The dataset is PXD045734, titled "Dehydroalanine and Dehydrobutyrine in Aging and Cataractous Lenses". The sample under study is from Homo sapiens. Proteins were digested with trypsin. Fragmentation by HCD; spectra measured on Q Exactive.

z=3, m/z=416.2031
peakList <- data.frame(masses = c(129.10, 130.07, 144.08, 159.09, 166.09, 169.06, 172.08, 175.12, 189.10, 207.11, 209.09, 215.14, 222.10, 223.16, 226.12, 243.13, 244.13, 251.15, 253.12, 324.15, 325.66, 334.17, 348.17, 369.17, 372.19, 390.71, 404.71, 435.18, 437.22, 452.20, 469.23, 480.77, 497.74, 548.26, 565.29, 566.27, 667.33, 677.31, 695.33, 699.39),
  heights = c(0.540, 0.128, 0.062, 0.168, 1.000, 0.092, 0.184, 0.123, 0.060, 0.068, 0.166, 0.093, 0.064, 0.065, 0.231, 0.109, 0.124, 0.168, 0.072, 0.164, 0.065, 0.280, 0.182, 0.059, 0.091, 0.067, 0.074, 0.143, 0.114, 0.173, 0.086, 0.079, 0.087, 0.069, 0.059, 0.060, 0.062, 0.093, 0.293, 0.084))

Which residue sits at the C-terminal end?
F, phenylalanine.

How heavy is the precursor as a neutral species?
1245.587 Da = 3 × (m/z − 1.00728).

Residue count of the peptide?
Length: 10 residues.

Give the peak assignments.
y1 +F = 166.09, y2 +S = 253.12, b2 +DK = 244.13, b3 +Q = 372.19, b5 +WH = 695.33, b5^2 = 348.17, b6^2 +L = 404.71, b7^2 +E = 469.23, b8^2 +G = 497.74, b2-H2O = 226.12, b5-H2O = 677.31, a5 = 667.33, internal-LE-CO = 215.14, internal-HL-CO = 223.16, internal-LE = 243.13, internal-HL = 251.15, internal-WH = 324.15, internal-QWH = 452.20, internal-QWHL = 565.29, internal-WHLE = 566.27, immonium W = 159.09

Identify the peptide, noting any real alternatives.
  DKQWHLEGSF (0.99)

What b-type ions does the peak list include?
b2, b3, b5, b6, b7 and b8.